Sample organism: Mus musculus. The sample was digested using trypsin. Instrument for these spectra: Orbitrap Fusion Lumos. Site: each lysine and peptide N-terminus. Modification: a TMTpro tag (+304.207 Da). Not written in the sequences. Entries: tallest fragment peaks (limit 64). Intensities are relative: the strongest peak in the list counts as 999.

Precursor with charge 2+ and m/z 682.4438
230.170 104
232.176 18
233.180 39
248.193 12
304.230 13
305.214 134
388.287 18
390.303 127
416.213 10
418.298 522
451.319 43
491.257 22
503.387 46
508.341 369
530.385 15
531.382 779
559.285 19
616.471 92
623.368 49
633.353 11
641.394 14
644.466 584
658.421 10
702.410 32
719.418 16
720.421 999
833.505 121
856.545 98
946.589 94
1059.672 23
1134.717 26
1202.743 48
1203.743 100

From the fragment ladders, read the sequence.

For precursor m/z 682.4438 and charge 2+: neutral mass 1362.873 Da.

The y series is read from the C-terminus and starts from water plus a proton (19.018):
y1 451.319: +432.301 = K(+304.21)
y2 508.341: +57.022 = G
y3 623.368: +115.027 = D
y4 720.421: +97.053 = P
y5 833.505: +113.084 = L/I
y6 946.589: +113.084 = L/I
From the last y ion to the whole peptide (MH+): 417.29 = L/I with the terminal +304.21

b-ion ladder, read starting at the N-terminus, from a single proton (1.007):
b1 418.298: +417.291 = L/I with the terminal +304.21
b2 531.382: +113.084 = L/I
b3 644.466: +113.084 = L/I
b5 856.545: +212.079 = possibly D + P (order not shown)
The last b ion falls 489.32 short of MH+ minus water, which corresponds to possibly G + K(+304.21) (order not shown)

The matched peptide is LLIPDGK, calculated mass 1362.873 Da. These steps cannot tell L from I.

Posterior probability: 99%
Labelled peaks: 305.214 intact tag, 390.303 a1, 418.298 b1, 451.319 y1, 503.387 a2, 508.341 y2, 531.382 b2, 616.471 a3, 623.368 y3, 644.466 b3, 702.410 y4-H2O, 720.421 y4, 833.505 y5, 856.545 b5, 946.589 y6